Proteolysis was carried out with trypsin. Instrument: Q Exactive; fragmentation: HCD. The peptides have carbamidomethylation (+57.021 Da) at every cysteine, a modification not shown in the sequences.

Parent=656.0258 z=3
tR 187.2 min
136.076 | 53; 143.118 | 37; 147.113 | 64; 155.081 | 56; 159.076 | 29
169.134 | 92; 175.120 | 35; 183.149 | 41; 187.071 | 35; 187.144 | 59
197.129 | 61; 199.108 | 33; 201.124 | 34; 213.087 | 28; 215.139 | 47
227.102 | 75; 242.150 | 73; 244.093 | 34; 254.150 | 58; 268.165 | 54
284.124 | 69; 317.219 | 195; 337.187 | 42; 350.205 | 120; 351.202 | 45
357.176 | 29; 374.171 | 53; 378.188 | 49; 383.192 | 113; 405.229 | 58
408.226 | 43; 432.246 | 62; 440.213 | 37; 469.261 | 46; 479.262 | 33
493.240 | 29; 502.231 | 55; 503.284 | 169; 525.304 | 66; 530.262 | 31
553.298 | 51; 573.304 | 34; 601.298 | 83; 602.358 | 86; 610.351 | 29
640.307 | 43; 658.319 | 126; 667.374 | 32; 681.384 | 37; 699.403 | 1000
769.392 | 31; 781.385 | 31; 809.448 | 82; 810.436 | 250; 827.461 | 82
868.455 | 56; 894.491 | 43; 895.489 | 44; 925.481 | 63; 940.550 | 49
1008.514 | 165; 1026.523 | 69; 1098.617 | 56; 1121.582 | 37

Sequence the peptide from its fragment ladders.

At charge 3+, a precursor m/z of 656.0258 gives a neutral mass of 1965.056 Da.

y series, read from the C-terminus, starting from water plus a proton (19.018):
y1 147.113: +128.095 = K
y3 317.219: +170.106 = a mass that would fit A + V, or G + L/I
y4 432.246: +115.027 = D
y5 503.284: +71.038 = A
y6 602.358: +99.074 = V
y7 699.403: +97.045 = P
y8 827.461: +128.058 = Q
y9 940.550: +113.089 = L/I
y11 1098.617: +158.067 = a mass that would fit A + S, or G + T
What is left from the last y ion to MH+: 867.45 = a gap that this step does not resolve

b ions in order from the N-terminus, measured from a proton (1.007):
b 254.150: +253.143 = a mass that would fit P + R
b 383.192: +129.042 = E
b 530.262: +147.070 = F
b 601.298: +71.036 = A
b 658.319: +57.021 = G
b 868.455: +210.136 = a mass that would fit L/I + P
b 925.481: +57.026 = G
b 1026.523: +101.042 = T

Together the steps give {253.143}EFAG{210.136}GTLQPVAD{170.106}K, with each open stretch written as its mass. L = Leu or Ile.

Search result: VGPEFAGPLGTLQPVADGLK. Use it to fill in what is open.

253.143: VGP, 253.143 by calculation
210.136: PL, 210.137 by calculation
170.106: GL, 170.106 by calculation
Total: 1965.057 Da calculated, 1965.056 Da from the precursor.

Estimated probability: 99%
Peaks accounted for: 699.403: y7+, 810.436: y8-NH3+, 317.219: y3+, 503.284: y5+, 1008.514: b11-H2O+, 658.319: b7+, 350.205: y7++, 383.192: b4+, 169.134: int PV-CO, 602.358: y6+, 601.298: b6+, 809.448: y8-H2O+, 827.461: y8+, 227.102: int PE, 242.150: int LQ, 1026.523: b11+, 284.124: int GPE, 147.113: y1+, 925.481: b10+, 432.246: y4+, 197.129: int PV, 187.144: int TL-CO, 405.229: y8-H2O++, 254.150: b3+, 868.455: b9+, 155.081: int GP, 1098.617: y11+, 502.231: int PEFAG, 268.165: int GPL, 374.171: int PEF, 553.298: int PVADGL, 940.550: y9+, 215.139: int TL, 640.307: b7-H2O+, 440.213: int PVADG, 187.071: int AD, 244.093: int ADG, 573.304: a6+, 199.108: int PE-CO, 530.262: b5+, 159.076: int GT, 357.176: int ADGL, 610.351: int PLGTLQ